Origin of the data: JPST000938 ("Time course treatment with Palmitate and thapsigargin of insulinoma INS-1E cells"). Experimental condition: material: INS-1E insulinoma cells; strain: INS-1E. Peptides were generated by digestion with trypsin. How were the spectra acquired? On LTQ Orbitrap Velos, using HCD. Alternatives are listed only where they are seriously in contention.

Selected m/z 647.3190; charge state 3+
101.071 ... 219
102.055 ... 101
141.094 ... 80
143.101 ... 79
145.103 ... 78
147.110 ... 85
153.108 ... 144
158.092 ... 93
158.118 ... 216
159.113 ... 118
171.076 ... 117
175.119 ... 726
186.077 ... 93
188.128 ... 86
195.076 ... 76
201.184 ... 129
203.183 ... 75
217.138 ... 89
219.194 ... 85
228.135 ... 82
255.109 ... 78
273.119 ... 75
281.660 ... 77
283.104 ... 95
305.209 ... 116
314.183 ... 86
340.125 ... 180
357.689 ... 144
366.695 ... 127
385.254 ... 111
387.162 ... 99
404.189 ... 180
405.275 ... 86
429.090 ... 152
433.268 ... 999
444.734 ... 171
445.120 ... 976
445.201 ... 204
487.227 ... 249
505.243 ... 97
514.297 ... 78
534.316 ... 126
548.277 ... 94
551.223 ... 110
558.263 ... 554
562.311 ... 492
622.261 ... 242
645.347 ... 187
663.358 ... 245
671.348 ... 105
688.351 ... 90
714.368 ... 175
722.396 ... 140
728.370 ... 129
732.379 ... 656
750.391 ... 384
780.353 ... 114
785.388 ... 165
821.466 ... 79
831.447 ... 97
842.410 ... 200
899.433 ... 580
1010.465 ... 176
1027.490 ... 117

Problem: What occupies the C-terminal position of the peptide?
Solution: R, that is, arginine.

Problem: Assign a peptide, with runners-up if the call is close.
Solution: (+304.21)-QETSVQGGGGLAM(+15.99)NDR (prob. 0.99)

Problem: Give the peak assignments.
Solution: 101.071 = imm(Q), 102.055 = imm(E), 158.092 = y1-NH3+, 175.119 = y1+, 228.135 = int(VQ), 273.119 = y2-NH3+, 305.209 = cleaved tag, 387.162 = y3-NH3+, 404.189 = y3+, 405.275 = a1+, 433.268 = b1+, 445.201 = y9-NH3++, 487.227 = y4-CH4SO+, 534.316 = a2+, 551.223 = y4+, 558.263 = y5-CH4SO+, 562.311 = b2+, 622.261 = y5+, 645.347 = b3-H2O+, 663.358 = b3+, 671.348 = y6-CH4SO+, 722.396 = a4+, 728.370 = y7-CH4SO+, 732.379 = b4-H2O+, 750.391 = b4+, 785.388 = y8-CH4SO+, 831.447 = b5-H2O+, 842.410 = y9-CH4SO+, 899.433 = y10-CH4SO+, 1027.490 = y11-CH4SO+

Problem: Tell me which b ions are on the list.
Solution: b1, b2, b3 and b4.

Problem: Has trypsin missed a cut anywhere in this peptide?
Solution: No missed cleavages.

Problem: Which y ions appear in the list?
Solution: y1, y3, y4 and y5.